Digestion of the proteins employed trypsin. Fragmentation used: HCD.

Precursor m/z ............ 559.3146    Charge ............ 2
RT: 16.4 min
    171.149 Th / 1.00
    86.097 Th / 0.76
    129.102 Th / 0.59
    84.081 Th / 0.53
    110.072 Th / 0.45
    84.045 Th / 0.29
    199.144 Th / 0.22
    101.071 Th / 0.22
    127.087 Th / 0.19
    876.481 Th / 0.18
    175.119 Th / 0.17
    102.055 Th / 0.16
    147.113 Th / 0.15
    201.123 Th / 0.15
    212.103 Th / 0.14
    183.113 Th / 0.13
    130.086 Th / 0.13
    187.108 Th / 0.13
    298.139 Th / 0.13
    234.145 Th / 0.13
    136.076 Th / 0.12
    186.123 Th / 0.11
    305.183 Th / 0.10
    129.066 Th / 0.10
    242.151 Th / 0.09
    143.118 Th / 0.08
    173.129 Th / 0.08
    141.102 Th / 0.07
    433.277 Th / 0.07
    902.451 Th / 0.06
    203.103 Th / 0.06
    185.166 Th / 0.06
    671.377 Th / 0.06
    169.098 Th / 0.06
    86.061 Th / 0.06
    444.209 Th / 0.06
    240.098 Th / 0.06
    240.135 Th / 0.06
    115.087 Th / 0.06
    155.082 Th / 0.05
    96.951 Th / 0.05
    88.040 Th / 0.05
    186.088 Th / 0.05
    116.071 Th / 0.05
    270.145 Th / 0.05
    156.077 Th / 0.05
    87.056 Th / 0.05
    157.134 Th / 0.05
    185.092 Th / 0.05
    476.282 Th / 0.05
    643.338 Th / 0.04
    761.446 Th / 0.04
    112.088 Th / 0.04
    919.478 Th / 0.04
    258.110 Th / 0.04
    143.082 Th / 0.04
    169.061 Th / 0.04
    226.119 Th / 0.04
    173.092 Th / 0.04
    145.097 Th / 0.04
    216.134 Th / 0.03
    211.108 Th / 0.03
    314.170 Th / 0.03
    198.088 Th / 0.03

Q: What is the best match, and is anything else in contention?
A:
1) (carb)-VVDSLQKASK, probability 85%

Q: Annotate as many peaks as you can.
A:
immonium Q-NH3	84.045
immonium K-NH3	84.081
immonium L/I	86.097
immonium D	88.040
immonium Q	101.071
a1	115.087
y1-H2O	129.102
y1-NH3	130.086
b1	143.082
y1	147.113
y2-H2O	216.134
y2	234.145
b2	242.151
y3	305.183
y4	433.277
b4	444.209
y7	761.446
y8	876.481

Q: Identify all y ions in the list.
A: y1, y2, y3, y4, y7 and y8.

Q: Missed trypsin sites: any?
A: The missed-cleavage count is 1, with no cut after K7.

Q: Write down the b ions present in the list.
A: b1, b2 and b4.

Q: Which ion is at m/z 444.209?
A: m/z 444.209: b4, the first 4 residues (VVDS), charge 1+.